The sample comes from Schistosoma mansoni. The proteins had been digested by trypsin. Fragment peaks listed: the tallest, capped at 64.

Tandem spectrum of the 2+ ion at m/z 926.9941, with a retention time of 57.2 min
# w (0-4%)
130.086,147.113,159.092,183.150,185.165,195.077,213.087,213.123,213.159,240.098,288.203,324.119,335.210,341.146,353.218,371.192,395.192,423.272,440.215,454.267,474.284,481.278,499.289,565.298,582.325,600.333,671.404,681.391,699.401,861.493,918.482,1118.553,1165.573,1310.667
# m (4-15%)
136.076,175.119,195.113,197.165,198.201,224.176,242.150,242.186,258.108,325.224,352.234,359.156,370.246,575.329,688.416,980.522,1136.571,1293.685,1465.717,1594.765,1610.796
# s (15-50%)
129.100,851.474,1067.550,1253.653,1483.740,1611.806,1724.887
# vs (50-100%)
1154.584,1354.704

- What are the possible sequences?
  KLQETVSSEYITWLR (confident)

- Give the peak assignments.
  imm. Y = 136.076; imm. W = 159.092; y1+ = 175.119; b2-H2O+ = 224.176; internal QE-H2O = 240.098; internal LQ = 242.150; b2+ = 242.186; internal QE = 258.108; y2+ = 288.203; internal QET-H2O = 341.146; b3-H2O+ = 352.234; b3-NH3+ = 353.218; internal QET = 359.156; b3+ = 370.246; internal LQE = 371.192; y3+ = 474.284; b4-H2O+ = 481.278; b4+ = 499.289; y4+ = 575.329; b5-H2O+ = 582.325; b5+ = 600.333; a6+ = 671.404; b6-H2O+ = 681.391; y5+ = 688.416; b6+ = 699.401; y6+ = 851.474; p-NH3++ = 918.482; y7+ = 980.522; y8+ = 1067.550; y9-H2O+ = 1136.571; y9+ = 1154.584; b10+ = 1165.573; y10+ = 1253.653; y11+ = 1354.704; y12-H2O+ = 1465.717; y12+ = 1483.740; y13-NH3+ = 1594.765; y13+ = 1611.806; y14+ = 1724.887

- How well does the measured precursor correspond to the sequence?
  Computed m/z 926.9938, giving +0.3 ppm error.

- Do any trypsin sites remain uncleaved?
  Yes: after K1 (1 in all).

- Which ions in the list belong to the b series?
  b2, b3, b4, b5, b6 and b10.